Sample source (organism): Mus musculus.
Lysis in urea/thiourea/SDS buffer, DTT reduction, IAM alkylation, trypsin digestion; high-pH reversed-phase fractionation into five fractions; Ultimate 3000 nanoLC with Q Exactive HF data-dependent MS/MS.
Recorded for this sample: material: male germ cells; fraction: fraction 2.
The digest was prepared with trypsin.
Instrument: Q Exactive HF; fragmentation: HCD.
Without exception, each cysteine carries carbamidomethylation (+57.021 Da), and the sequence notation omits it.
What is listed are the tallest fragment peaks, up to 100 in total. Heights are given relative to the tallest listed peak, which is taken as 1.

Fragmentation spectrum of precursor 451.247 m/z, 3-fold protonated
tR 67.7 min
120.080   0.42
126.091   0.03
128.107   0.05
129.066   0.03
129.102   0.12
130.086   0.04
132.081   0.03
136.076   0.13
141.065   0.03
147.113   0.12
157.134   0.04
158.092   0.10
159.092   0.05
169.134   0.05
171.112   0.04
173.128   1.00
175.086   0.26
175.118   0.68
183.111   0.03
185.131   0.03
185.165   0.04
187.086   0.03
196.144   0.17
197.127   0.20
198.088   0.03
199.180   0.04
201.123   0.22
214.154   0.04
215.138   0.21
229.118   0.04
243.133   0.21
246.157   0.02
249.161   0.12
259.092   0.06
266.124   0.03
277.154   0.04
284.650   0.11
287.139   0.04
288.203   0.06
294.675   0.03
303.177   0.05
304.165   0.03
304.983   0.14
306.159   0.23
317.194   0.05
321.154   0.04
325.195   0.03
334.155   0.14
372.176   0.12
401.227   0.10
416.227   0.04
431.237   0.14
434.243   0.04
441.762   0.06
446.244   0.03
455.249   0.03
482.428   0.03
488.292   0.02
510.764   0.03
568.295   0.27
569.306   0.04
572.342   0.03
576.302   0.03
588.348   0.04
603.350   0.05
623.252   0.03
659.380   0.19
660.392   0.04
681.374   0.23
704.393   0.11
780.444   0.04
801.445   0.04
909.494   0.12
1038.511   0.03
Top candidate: SLLEEVLHQQR (secure)
Modified residues: none
Formula: C58H98N18O19
Theoretical neutral mass: 1350.7256 Da
Share of listed intensity explained: 50%
Bonds covered: 8 of 10
Species: Mus musculus
Measured neutral mass: 1350.719 Da
Marked peaks: {"175.118": "y1", "303.177": "y2", "431.237": "y3", "568.295": "y4", "284.650": "y4++", "681.374": "y5", "780.444": "y6", "909.494": "y7", "455.249": "y7++", "576.302": "y9++", "201.123": "b2", "158.092": "y1-NH3", "446.244": "y7-H2O++", "510.764": "y8-H2O++", "183.111": "b2-H2O", "173.128": "a2", "215.138": "internal LE-CO", "229.118": "internal EV", "243.133": "internal LE", "259.092": "internal EE", "266.124": "internal HQ", "372.176": "internal LEE"}